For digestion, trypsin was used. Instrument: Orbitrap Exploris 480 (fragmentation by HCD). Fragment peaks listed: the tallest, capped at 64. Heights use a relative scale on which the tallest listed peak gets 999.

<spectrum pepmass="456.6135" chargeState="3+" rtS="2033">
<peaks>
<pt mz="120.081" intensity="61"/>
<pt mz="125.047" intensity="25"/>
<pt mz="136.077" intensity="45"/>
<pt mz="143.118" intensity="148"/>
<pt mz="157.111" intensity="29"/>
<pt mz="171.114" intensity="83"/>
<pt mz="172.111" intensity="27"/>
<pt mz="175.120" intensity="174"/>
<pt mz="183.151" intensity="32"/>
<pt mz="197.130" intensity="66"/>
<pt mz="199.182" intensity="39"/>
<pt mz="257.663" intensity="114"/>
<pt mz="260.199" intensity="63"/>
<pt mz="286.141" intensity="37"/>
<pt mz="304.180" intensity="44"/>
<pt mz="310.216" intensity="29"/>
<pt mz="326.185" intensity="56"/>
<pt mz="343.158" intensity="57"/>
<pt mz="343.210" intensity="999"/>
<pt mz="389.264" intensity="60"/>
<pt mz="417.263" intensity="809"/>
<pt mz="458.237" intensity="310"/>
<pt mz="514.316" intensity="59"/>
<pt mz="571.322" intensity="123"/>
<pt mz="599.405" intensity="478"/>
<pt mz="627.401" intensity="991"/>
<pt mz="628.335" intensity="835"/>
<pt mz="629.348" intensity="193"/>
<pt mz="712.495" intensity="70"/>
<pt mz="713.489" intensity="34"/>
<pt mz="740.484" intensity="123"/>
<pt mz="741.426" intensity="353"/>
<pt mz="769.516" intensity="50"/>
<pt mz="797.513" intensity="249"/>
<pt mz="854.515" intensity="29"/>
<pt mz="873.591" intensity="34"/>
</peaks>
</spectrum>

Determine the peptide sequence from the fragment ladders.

The precursor at m/z 456.6135 with charge 3+ has a neutral mass of 1366.819 Da.

y fragments, read from the C-terminus, starting with one water and one proton (19.018):
y1 175.120: +156.102 = R
y3 343.210: +168.090 = a gap consistent with A + P
y4 458.237: +115.027 = D
y5 571.322: +113.085 = L/I
y7 741.426: +170.104 = a gap consistent with A + V, or G + L/I
y8 854.515: +113.089 = L/I
Spacing between the final y ion and MH+: 513.31 = residues left unassigned

The b series is read from the N-terminus and starts from a proton (1.007):
b2 304.180: +303.173 = a gap consistent with F + R
b3 417.263: +113.083 = L/I
b4 514.316: +97.053 = P
b5 627.401: +113.085 = L/I
b6 740.484: +113.083 = L/I
b7 797.513: +57.029 = G

So far the sequence reads {303.173}LPLLGLD{168.090}R, with masses in place of the unread parts. I and L are not distinguished.

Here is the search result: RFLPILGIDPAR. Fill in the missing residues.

RF accounts for the 303.173 gap (calc. 303.170).
PA accounts for the 168.090 gap (calc. 168.090).
The whole peptide comes to 1366.809 Da, against 1366.819 measured.

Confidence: 99%
Labelled peaks: 175.120 [y1+] | 343.210 [y3+] | 172.111 [y3++] | 458.237 [y4+] | 571.322 [y5+] | 741.426 [y7+] | 854.515 [y8+] | 304.180 [b2+] | 417.263 [b3+] | 514.316 [b4+] | 257.663 [b4++] | 627.401 [b5+] | 740.484 [b6+] | 797.513 [b7+] | 157.111 [y1-H2O+] | 326.185 [y3-NH3+] | 389.264 [a3+] | 599.405 [a5+] | 712.495 [a6+] | 769.516 [a7+] | 143.118 [LG-CO internal] | 171.114 [LG internal] | 286.141 [GID internal] | 120.081 [Imm-F]